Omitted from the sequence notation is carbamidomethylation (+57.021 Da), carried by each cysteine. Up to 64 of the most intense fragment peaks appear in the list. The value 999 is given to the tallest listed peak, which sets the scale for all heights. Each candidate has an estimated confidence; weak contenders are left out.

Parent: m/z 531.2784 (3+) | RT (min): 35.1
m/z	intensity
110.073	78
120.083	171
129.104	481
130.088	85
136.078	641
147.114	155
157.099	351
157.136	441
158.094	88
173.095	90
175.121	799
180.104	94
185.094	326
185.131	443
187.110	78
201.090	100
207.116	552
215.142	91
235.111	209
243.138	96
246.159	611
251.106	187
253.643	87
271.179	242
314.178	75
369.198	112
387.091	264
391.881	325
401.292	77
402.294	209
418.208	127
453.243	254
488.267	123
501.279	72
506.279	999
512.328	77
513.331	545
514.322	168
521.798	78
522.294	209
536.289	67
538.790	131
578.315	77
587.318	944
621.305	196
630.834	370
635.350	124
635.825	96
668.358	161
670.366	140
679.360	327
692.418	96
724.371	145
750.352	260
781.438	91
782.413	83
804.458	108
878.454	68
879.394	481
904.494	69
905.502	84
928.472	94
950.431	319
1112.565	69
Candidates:
#1 YAPSPTGHLHIGN[Deamidated]AR - 99%
Calculated monoisotopic mass: 1590.7903 Da
Bond coverage: 10 of 14
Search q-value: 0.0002
Observed mass: 1590.813 Da
Order not shown by the fragments: Y1-A2, G7-H8, H10-I11, G12-N13
Fragment assignments: 175.121 [y1 +R], 246.159 [y2 +A], 418.208 [y4 +GN[Deamidated]], 668.358 [y6 +HI], 781.438 [y7 +L], 488.267 [y9^2+ +GH], 538.790 [y10^2+ +T], 587.318 [y11^2+ +P], 630.834 [y12^2+ +S], 679.360 [y13^2+ +P], 453.243 [y13^3+], 235.111 [b2 +YA], 158.094 [y1-17], 578.315 [y11-18^2+], 207.116 [a2], 506.279 [internal PTGHL], 110.073 [Imm-H], 136.078 [Imm-Y]

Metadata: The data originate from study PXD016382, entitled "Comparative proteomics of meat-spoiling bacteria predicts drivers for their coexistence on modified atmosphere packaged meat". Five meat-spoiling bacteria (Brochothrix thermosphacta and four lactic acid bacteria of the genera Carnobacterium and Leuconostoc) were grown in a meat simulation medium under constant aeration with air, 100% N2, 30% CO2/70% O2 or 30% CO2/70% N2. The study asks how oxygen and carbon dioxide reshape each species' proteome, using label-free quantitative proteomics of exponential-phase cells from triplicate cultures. Protease for the digest: trypsin. Recorded with HCD fragmentation (instrument: Q Exactive HF-X).